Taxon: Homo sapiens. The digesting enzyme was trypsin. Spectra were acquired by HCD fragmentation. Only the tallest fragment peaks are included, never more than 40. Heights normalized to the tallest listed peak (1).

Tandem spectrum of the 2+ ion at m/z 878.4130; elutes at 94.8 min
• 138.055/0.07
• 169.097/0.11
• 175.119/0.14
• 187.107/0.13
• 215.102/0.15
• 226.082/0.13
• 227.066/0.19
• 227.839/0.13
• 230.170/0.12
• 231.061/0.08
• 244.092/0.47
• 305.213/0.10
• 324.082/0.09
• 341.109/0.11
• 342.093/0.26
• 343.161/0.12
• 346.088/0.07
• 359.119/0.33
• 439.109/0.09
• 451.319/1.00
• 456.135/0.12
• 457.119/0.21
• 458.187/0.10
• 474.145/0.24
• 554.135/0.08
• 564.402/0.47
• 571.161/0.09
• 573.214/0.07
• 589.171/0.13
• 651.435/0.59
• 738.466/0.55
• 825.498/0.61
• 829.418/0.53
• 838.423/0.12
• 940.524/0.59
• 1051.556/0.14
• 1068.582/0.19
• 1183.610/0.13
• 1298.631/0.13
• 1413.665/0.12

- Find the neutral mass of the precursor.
  In daltons, 1754.811, from (m/z − 1.00728) × 2.

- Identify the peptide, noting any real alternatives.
  #1 VDQDDDQDSSSLK(tmtpro) (99%)

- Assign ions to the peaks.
  - 187.11: a2
- 215.10: b2
- 231.06: internal DD
- 244.09: internal DQ
- 305.21: intact tag
- 343.16: b3
- 346.09: internal DDD
- 359.12: internal DQD
- 451.32: y1
- 458.19: b4
- 474.15: internal DQDD
- 564.40: y2
- 573.21: b5
- 651.44: y3
- 738.47: y4
- 825.50: y5
- 940.52: y6
- 1051.56: y7-NH3
- 1068.58: y7
- 1183.61: y8
- 1298.63: y9
- 1413.67: y10

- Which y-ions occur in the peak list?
  y1, y2, y3, y4, y5, y6, y7, y8, y9 and y10.

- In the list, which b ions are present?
  b2, b3, b4 and b5.